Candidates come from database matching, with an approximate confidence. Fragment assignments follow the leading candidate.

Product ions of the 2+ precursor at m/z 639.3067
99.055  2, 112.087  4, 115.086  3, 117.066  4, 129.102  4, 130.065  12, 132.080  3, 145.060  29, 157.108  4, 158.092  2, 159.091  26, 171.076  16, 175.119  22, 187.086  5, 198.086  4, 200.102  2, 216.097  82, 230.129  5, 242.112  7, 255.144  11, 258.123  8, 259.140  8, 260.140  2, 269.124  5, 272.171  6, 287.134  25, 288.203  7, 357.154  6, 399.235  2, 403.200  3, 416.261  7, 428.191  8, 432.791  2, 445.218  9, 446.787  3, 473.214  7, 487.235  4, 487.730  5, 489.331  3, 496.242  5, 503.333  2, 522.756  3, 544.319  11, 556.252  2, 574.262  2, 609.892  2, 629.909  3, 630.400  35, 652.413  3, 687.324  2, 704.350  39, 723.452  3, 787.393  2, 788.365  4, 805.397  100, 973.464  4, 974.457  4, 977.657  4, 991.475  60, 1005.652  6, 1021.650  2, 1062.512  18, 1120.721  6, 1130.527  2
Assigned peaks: y1+ +R = 175.12, y2+ +L = 288.20, y3+ +Q = 416.26, y4+ +Q = 544.32, y5+ +C(cam) = 704.35, y6+ +T = 805.40, y6++ = 403.20, y7+ +W = 991.48, y7++ = 496.24, y8+ +A = 1062.51, b2+ +SG = 145.06, b3+ +A = 216.10, b4+ +A = 287.13, b5+ +W = 473.21, b6+ +T = 574.26, y1-H2O+ = 157.11, y1-NH3+ = 158.09, y3-NH3+ = 399.24, y5-NH3+ = 687.32, y6-H2O+ = 787.39, y6-NH3+ = 788.37, y7-H2O+ = 973.46, y7-NH3+ = 974.46, y7-H2O++ = 487.24, y7-NH3++ = 487.73, y8-H2O++ = 522.76, b3-H2O+ = 198.09, b4-H2O+ = 269.12, b6-H2O+ = 556.25, a2+ = 117.07, a4+ = 259.14, a5+ = 445.22, int(GAA) = 200.10, int(AW-CO) = 230.13, int(AW) = 258.12, immonium R-NH3 = 112.09, immonium W = 159.09
Assignment: SGAAWTC(cam)QQLR (confidence 99%)
Mods: carbamidomethylation on C7; Molecular formula: C53H84N18O17S; Explained intensity: 77%; Protein match: Large ribosomal subunit protein uL29m (MRPL47, Q9HD33); Protein's organism: Homo sapiens; Order taken from the database: S1-G2
Another precursor seems to contribute: RVGLKAPGIIPR/2 at m/z 638.91, with y2+ = 272.17, y6+ = 652.41, y7+ = 723.45, b10+ = 1005.65, y10+ = 1021.65, y11+ = 1120.72

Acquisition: The study's record names Homo sapiens and Mus musculus. Digestion was done with trypsin. MS instrument: Q Exactive.